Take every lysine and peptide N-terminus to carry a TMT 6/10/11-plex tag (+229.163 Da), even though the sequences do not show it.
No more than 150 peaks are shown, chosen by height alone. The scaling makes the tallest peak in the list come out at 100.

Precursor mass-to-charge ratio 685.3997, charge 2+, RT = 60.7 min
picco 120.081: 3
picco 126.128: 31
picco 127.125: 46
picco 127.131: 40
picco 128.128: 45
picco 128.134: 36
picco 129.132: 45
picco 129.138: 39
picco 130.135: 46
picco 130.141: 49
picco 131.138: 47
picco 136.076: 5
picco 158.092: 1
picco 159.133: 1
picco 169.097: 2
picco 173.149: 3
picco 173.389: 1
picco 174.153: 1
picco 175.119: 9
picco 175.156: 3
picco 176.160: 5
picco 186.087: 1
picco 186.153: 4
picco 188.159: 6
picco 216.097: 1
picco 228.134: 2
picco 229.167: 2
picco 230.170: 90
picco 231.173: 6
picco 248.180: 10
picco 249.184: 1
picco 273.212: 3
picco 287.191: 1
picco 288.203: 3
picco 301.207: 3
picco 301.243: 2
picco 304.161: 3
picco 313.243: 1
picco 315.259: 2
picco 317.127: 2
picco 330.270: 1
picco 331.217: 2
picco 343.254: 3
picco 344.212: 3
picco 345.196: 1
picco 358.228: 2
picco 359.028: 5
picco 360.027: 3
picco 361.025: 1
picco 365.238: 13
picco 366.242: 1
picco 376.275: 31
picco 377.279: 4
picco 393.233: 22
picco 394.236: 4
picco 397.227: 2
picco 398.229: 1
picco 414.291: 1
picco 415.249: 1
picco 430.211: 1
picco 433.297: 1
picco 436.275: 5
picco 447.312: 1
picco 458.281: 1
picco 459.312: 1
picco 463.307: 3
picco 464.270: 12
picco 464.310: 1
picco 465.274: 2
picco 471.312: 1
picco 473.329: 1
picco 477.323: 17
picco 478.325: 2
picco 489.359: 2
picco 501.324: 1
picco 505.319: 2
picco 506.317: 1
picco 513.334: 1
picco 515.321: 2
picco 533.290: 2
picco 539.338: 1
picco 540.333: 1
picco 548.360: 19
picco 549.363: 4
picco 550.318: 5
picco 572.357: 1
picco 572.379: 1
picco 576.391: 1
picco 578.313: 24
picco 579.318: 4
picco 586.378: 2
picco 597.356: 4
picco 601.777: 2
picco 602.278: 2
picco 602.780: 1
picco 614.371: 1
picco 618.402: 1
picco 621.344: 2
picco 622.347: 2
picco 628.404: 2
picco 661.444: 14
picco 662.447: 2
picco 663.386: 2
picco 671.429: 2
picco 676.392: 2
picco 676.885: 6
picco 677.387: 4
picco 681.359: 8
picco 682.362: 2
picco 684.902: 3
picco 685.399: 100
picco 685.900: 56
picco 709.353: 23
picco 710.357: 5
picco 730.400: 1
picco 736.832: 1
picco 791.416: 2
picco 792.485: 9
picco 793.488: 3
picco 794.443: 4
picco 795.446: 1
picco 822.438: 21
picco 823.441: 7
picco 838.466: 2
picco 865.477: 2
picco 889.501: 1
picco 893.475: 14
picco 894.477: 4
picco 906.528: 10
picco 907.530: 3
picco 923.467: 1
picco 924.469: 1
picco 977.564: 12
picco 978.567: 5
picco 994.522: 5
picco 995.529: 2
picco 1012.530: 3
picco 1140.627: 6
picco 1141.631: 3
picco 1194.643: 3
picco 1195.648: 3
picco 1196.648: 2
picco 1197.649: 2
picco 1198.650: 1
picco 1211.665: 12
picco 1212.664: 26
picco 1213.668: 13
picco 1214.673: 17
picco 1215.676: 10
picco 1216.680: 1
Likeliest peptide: YANMLATK
Probability: 99%
Modified residues: only the fixed ones
Chemical formula: C56[13C]8H106N12[15N]2O16S
Theoretical neutral mass: 1368.7841 Da
Explained intensity: 79%
Fragment annotation:
126.128: tag reporter
127.125: tag reporter
127.131: tag reporter
128.128: tag reporter
128.134: tag reporter
129.132: tag reporter
129.138: tag reporter
130.135: tag reporter
130.141: tag reporter
131.138: tag reporter
136.076: imm Y
158.092: int AN-CO
186.087: int AN
230.170: cleaved tag
231.173: cleaved tag 13C
317.127: int ANM
365.238: a1
366.242: a1 13C
376.275: y1
377.279: y1 13C
393.233: b1
394.236: b1 13C
430.211: int ANML
436.275: a2
459.312: y2-H2O
464.270: b2
465.274: b2 13C
477.323: y2
478.325: y2 13C
548.360: y3
549.363: y3 13C
550.318: a3
578.313: b3
579.318: b3 13C
661.444: y4
662.447: y4 13C
676.392: precursor-H2O++
676.885: precursor-NH3++
677.387: precursor-NH3++ 13C
681.359: a4
682.362: a4 13C
685.399: precursor++
685.900: precursor++ 13C
709.353: b4
710.357: b4 13C
792.485: y5
793.488: y5 13C
794.443: a5
795.446: a5 13C
822.438: b5
823.441: b5 13C
865.477: a6
889.501: y6-NH3
893.475: b6
894.477: b6 13C
906.528: y6
907.530: y6 13C
977.564: y7
978.567: y7 13C
994.522: b7
995.529: b7 13C

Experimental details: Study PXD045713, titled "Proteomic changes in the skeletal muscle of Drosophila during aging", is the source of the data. The sample was obtained from Drosophila melanogaster. The sample: run type: fraction series; strain: w1118; material: thorax (skeletal muscle), male; mixed conditions: age 1 week and 8 weeks; fraction: 7. The proteins underwent trypsin digestion. Run on Orbitrap Fusion, fragmented with HCD.